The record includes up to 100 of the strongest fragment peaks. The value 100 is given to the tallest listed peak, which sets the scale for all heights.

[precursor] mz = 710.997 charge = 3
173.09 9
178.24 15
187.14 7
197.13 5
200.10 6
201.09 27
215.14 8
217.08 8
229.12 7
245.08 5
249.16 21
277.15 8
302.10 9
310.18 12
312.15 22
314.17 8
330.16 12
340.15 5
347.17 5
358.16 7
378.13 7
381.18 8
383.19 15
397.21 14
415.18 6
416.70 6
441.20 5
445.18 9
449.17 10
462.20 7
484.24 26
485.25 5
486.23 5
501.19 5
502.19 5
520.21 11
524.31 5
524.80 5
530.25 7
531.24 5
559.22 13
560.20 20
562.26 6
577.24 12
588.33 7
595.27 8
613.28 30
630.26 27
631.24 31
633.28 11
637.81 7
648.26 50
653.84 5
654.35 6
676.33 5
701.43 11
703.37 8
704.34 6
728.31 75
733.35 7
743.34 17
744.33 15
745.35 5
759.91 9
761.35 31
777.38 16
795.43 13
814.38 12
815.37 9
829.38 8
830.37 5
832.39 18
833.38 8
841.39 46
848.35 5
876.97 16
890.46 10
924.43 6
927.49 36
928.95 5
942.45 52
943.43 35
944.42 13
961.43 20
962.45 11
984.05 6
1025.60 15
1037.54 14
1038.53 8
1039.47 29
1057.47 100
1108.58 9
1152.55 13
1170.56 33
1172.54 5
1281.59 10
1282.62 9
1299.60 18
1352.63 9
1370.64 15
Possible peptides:
#1 QAFDDAIAELDTLDESSYK (confidence 0.99)
Modifications: none | Molecular formula: C92H139N21O37 | Share of listed intensity explained: 59% | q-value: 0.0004 | Precursor neutral mass: 2129.969 Da | Order taken from the database: Q1-A2, D5-A6, Y18-K19
Ion assignments:
m/z 200.10: b2
m/z 217.08: internal DT
m/z 229.12: internal LD
m/z 245.08: internal DE
m/z 302.10: internal DDA
m/z 310.18: y2
m/z 340.15: internal ELD-H2O
m/z 347.17: b3
m/z 358.16: internal ELD
m/z 378.13: internal FDD
m/z 397.21: y3
m/z 415.18: internal DDAI
m/z 449.17: internal AFDD
m/z 462.20: b4
m/z 484.24: y4
m/z 559.22: b5-H2O
m/z 560.20: b5-NH3
m/z 595.27: y5-H2O
m/z 613.28: y5
m/z 630.26: b6-H2O
m/z 631.24: b6-NH3
m/z 648.26: b6
m/z 728.31: y6
m/z 733.35: a7
m/z 743.34: b7-H2O
m/z 744.33: b7-NH3
m/z 761.35: b7
m/z 814.38: b8-H2O
m/z 832.39: b8
m/z 841.39: y7
m/z 924.43: y8-H2O
m/z 942.45: y8
m/z 961.43: b9
m/z 1039.47: y9-H2O
m/z 1057.47: y9
m/z 1152.55: y10-H2O
m/z 1170.56: y10
m/z 1281.59: y11-H2O
m/z 1299.60: y11
m/z 1352.63: y12-H2O
m/z 1370.64: y12

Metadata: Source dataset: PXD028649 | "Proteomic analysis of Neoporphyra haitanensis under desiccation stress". Sample organism: Pyropia haitanensis. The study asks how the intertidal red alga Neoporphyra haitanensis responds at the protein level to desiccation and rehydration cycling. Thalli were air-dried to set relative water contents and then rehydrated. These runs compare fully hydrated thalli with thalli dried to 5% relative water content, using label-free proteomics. The sample: material: thalli; treatment: hydrated (control). Peptides were produced with trypsin as the protease. Mass spectrometer: Orbitrap Fusion Lumos. Fragmentation method: HCD.